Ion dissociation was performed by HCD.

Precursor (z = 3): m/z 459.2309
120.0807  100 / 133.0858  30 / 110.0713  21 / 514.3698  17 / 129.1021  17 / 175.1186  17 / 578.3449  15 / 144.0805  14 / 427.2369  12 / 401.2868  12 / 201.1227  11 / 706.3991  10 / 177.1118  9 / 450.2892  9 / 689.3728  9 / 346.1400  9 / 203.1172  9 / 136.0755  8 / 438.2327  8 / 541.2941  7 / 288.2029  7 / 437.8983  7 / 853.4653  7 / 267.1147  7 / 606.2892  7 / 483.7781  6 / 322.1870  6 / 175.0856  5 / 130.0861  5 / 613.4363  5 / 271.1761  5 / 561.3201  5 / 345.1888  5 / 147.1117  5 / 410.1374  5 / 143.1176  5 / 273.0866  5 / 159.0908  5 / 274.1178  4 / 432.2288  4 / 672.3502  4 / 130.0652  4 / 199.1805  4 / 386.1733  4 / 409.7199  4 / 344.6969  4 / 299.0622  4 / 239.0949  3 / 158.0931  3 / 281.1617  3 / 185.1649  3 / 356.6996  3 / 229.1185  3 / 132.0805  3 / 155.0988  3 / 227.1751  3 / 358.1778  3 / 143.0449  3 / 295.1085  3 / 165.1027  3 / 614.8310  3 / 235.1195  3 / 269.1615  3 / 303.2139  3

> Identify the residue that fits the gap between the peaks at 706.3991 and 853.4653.
That is a gap of 147.0662, so it matches phenylalanine (F) (residue mass 147.0684).

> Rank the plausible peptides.
1. M(+15.99)FDLFQQFRK (very strong)

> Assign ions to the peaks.
immonium F 120.0807 | y1-H2O 129.1021 | y1-NH3 130.0861 | y1 147.1117 | int DL-CO 201.1227 | int DL 229.1185 | a2 267.1147 | y4-NH3^2+ 281.1617 | b2 295.1085 | y2 303.2139 | y5-NH3^2+ 345.1888 | b3-CH4SO 346.1400 | b3 410.1374 | y6^2+ 427.2369 | precursor-CH4SO^3+ 437.8983 | precursor-CH4SO^3+ isotope 438.2327 | y3 450.2892 | y7^2+ 483.7781 | y8^2+ 541.2941 | y4-NH3 561.3201 | y4 578.3449 | b9-H2O^2+ 606.2892 | y9^2+ 614.8310 | y5-NH3 689.3728 | y5 706.3991 | y6 853.4653